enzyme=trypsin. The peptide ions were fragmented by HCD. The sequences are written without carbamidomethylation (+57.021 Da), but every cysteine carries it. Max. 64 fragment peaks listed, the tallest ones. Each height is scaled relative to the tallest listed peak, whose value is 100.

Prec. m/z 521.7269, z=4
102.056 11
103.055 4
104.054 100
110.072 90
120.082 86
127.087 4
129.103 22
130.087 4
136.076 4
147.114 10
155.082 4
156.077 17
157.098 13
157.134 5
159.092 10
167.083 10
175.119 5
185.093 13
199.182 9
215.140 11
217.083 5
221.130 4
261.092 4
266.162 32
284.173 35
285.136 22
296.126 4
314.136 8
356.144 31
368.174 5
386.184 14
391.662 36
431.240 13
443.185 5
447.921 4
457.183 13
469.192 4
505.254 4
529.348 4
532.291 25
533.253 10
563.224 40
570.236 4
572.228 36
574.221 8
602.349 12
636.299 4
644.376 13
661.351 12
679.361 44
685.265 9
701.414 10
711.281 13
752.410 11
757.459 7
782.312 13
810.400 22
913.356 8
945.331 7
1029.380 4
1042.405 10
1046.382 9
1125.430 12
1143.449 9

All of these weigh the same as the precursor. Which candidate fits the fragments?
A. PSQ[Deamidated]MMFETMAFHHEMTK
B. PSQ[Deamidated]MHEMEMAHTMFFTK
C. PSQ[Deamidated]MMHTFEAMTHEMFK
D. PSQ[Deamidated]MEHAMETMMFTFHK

Choose D, PSQ[Deamidated]MEHAMETMMFTFHK.

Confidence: confident, 99%
Peak labels: 147.114 (y1 +K), 284.173 (y2 +H), 431.240 (y3 +F), 532.291 (y4 +T), 679.361 (y5 +F), 810.400 (y6 +M), 185.093 (b2 +PS), 314.136 (b3 +Q[Deamidated]), 574.221 (b5 +ME), 711.281 (b6 +H), 356.144 (b6++), 782.312 (b7 +A), 391.662 (b7++), 913.356 (b8 +M), 457.183 (b8++), 1042.405 (b9 +E), 1143.449 (b10 +T), 572.228 (b10++), 129.103 (y1-H2O), 130.087 (y1-NH3), 266.162 (y2-H2O), 661.351 (y5-H2O), 167.083 (b2-H2O), 296.126 (b3-H2O), 1125.430 (b10-H2O), 563.224 (b10-H2O++), 157.098 (a2), 217.083 (internal-SQ[Deamidated]), 261.092 (internal-Q[Deamidated]M), 285.136 (internal-FH), 368.174 (internal-TFH-H2O), 386.184 (internal-TFH), 469.192 (internal-MEHA), 533.253 (internal-FTFH), 102.056 (Imm-E), 104.054 (Imm-M), 110.072 (Imm-H), 120.082 (Imm-F)